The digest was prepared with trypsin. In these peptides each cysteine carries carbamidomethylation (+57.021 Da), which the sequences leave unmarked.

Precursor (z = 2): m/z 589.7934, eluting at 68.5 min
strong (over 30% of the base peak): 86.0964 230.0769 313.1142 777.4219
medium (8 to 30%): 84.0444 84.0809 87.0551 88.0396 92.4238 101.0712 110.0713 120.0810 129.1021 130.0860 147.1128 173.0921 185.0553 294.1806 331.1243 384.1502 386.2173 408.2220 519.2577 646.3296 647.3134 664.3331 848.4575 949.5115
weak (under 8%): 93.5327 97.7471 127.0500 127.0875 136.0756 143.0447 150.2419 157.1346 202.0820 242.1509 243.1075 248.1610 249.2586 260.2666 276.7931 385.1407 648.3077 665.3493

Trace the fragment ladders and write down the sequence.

The precursor sits at m/z 589.7934 with charge 2+, so the neutral mass is 1177.572 Da.

Beginning at water plus a proton (19.018), read the y ions from the C-terminus:
y1 147.1128: +128.0950 = K
y2 294.1806: +147.0678 = F
y3 408.2220: +114.0414 = N
y5 664.3331: +256.1111 = possibly Q + Q
y6 777.4219: +113.0888 = L/I
y7 848.4575: +71.0356 = A
y8 949.5115: +101.0540 = T
Between the last y ion and the whole peptide (MH+): 229.07 = a gap that fits D + N (order open)

The b series is read from the N-terminus and starts from a proton (1.007):
b2 230.0769: +229.0696 = a gap that fits D + N (order open)
b3 331.1243: +101.0474 = T

Result: <gap 229.0696>TAL<gap 256.1111>NFK, incomplete where a mass is shown. I and L are not distinguished.

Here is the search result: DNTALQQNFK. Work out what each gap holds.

Gap 229.0696 -> DN (229.070)
Gap 256.1111 -> QQ (256.117)
Calculated mass 1177.573 Da; observed 1177.572 Da.

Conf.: 0.99
Fragment annotation: 86.10 (immonium L/I), 230.08 (b2), 777.42 (y6), 313.11 (b3-H2O), 647.31 (y5-NH3), 129.10 (y1-H2O), 848.46 (y7), 84.08 (immonium K-NH3), 147.11 (y1), 664.33 (y5), 384.15 (b4-H2O), 84.04 (immonium Q-NH3), 408.22 (y3), 331.12 (b3), 120.08 (immonium F), 294.18 (y2), 130.09 (y1-NH3), 949.51 (y8), 88.04 (a1), 519.26 (y4-NH3), 87.06 (immonium N), 173.09 (int. TA), 101.07 (immonium Q), 202.08 (a2), 242.15 (int. LQ), 385.14 (b4-NH3), 243.11 (int. QN)